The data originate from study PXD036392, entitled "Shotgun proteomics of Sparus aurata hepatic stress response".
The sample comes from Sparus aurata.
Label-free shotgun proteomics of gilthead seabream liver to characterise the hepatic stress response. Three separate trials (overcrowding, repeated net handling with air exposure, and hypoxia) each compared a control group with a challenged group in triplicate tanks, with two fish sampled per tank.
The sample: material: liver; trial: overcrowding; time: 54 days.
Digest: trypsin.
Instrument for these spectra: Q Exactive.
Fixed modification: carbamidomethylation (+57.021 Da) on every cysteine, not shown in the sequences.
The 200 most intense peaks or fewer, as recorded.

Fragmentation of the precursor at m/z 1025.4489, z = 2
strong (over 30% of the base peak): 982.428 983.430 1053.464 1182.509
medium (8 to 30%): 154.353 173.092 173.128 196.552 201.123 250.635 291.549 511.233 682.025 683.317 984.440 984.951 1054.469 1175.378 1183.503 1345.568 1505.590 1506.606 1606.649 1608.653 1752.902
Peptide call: SIATATCYEAPSDTACGFK, 99%
Modified residues: only the fixed ones
Molecular formula: C86H132N22O32S2
Calculated mass: 2048.8819 Da
Error: +0.6 ppm
Share of listed intensity explained: 81%
Backbone bonds with an ion: 9 of 18
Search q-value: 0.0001
Precursor neutral mass: 2048.883 Da
Residues the ladder does not order: S1-I2, A3-A5, P11-D13, T14-A15, C16-K19
Annotated peaks: 511.233: y4 | 683.317: y6 | 982.428: y9 | 1053.464: y10 | 1182.509: y11 | 1345.568: y12 | 1505.590: y13 | 1606.649: y14 | 201.123: b2 | 173.128: a2 | 173.092: AT internal | 983.430: y9 isotope | 984.440: y9 2nd isotope | 1054.469: y10 isotope | 1183.503: y11 isotope | 1506.606: y13 isotope